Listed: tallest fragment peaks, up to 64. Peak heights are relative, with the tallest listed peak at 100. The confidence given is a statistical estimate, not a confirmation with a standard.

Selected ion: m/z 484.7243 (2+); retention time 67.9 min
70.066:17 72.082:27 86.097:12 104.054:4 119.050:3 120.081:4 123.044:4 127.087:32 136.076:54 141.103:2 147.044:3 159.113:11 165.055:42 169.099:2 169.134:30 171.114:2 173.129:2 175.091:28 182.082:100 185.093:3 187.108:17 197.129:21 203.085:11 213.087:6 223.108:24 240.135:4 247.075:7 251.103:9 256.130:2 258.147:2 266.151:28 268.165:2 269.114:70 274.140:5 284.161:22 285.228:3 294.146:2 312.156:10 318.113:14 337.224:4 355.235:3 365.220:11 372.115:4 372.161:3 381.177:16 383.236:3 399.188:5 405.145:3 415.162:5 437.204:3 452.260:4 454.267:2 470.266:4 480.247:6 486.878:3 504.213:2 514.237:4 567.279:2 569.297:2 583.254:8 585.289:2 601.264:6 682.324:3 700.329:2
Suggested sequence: AMDPVSVSY (prob. 99%)
PTMs: none
Explained intensity: 71%
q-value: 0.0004
From protein: Krueppel-like factor 3 (KLF3, P57682)
Protein positions: 13-21
Species: Homo sapiens
Labelled peaks:
ion	m/z
imm P	70.07
imm V	72.08
imm M	104.05
imm Y	136.08
int VS-CO	159.11
int VS-H2O	169.10
int PV-CO	169.13
a2	175.09
y1	182.08
int DP-CO	185.09
int VS	187.11
int PV	197.13
b2	203.09
int DP	213.09
int MD	247.08
y2-H2O	251.10
int SVS-H2O	256.13
int PVS-H2O	266.15
y2	269.11
int SVS	274.14
int PVS	284.16
int DPV	312.16
b3	318.11
int DPVS	399.19
b4	415.16
y4-H2O	437.20
b5	514.24
b6-H2O	583.25
b6	601.26
b7-H2O	682.32
b7	700.33

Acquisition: Organism(s): Homo sapiens. The sample: extract: MHC class I immunoprecipitated peptides. The samples were not digested with a protease. Acquisition instrument: orbitrap.